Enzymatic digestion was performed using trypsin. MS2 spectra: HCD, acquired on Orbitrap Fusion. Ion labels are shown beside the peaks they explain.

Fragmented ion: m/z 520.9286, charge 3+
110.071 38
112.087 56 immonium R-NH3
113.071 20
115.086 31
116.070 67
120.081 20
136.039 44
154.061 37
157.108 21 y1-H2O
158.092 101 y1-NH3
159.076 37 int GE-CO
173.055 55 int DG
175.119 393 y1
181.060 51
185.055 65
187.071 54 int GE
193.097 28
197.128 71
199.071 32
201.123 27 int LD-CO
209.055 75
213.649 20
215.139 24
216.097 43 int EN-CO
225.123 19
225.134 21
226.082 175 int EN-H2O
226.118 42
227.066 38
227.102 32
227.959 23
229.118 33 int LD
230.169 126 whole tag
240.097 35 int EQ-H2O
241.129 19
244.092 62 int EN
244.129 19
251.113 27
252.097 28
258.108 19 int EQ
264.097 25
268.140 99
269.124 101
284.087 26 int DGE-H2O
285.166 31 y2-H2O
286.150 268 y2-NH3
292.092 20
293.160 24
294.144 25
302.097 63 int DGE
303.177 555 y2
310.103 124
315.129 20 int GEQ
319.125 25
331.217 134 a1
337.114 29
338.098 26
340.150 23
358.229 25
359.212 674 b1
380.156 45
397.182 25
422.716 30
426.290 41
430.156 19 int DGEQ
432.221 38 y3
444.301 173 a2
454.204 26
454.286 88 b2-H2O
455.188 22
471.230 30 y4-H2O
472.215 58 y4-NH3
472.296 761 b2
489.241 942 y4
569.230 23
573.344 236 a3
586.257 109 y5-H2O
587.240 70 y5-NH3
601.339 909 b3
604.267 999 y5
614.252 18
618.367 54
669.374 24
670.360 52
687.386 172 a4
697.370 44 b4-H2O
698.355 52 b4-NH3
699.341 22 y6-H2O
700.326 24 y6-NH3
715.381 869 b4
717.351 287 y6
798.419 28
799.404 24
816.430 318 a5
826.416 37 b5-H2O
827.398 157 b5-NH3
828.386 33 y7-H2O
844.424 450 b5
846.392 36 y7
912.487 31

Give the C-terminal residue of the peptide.
R, that is, arginine.

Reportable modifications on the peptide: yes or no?
Yes. On the peptide: a TMT 6/10/11-plex tag on the N-terminus.

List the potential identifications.
[TMT6plex]-ELENELDGEQR
Match probability: 99%

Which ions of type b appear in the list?
b1, b2, b3, b4 and b5.